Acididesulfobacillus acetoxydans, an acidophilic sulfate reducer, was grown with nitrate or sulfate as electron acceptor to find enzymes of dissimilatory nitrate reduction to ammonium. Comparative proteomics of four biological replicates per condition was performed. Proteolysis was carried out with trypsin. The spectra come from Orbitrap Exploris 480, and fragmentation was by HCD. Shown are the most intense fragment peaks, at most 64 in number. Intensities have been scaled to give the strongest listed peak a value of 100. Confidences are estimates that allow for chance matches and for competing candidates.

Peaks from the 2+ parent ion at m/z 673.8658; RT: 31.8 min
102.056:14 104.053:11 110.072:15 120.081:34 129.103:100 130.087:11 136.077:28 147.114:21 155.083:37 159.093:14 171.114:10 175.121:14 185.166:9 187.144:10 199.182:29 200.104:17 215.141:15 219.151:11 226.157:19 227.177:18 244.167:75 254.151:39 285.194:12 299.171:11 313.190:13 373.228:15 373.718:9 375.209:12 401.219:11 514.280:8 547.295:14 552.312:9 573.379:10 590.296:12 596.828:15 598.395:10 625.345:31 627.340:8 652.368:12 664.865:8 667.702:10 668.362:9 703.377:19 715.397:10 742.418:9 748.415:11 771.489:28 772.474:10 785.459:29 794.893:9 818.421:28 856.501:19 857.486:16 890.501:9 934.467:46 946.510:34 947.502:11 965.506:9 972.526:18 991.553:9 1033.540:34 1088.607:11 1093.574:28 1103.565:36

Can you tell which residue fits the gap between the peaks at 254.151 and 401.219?
Taking the difference yields 147.068, in agreement with phenylalanine (F), residue mass 147.068.

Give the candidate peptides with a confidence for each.
PGVFKDLSQMPK
Reliability: confident, 99%

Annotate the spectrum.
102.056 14 ?
104.053 11 M immonium
110.072 15 ?
120.081 34 F immonium
129.103 100 y1-H2O+
130.087 11 y1-NH3+
136.077 28 ?
147.114 21 y1+
155.083 37 b2+
159.093 14 ?
171.114 10 ?
175.121 14 ?
185.166 9 ?
187.144 10 ?
199.182 29 ?
200.104 17 ?
215.141 15 ?
219.151 11 ?
226.157 19 a3+
227.177 18 ?
244.167 75 y2+
254.151 39 b3+
285.194 12 ?
299.171 11 ?
313.190 13 ?
373.228 15 a4+
373.718 9 ?
375.209 12 y3+
401.219 11 b4+
514.280 8 ?
547.295 14 y9++
552.312 9 ?
573.379 10 ?
590.296 12 y5+
596.828 15 y10++
598.395 10 ?
625.345 31 y11++
627.340 8 ?
652.368 12 ?
664.865 8 p-H2O++
667.702 10 ?
668.362 9 ?
703.377 19 y6+
715.397 10 ?
742.418 9 ?
748.415 11 ?
771.489 28 ?
772.474 10 ?
785.459 29 ?
794.893 9 ?
818.421 28 y7+
856.501 19 ?
857.486 16 ?
890.501 9 ?
934.467 46 ?
946.510 34 y8+
947.502 11 ?
965.506 9 ?
972.526 18 b9+
991.553 9 ?
1033.540 34 ?
1088.607 11 ?
1093.574 28 y9+
1103.565 36 b10+

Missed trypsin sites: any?
1 in total, after K5.

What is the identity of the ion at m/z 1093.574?
m/z 1093.574, ion y9+, the last 9 residues (FKDLSQMPK), charge 1+.

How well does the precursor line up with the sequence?
The m/z calculates to 673.8605, so the error is +7.9 ppm.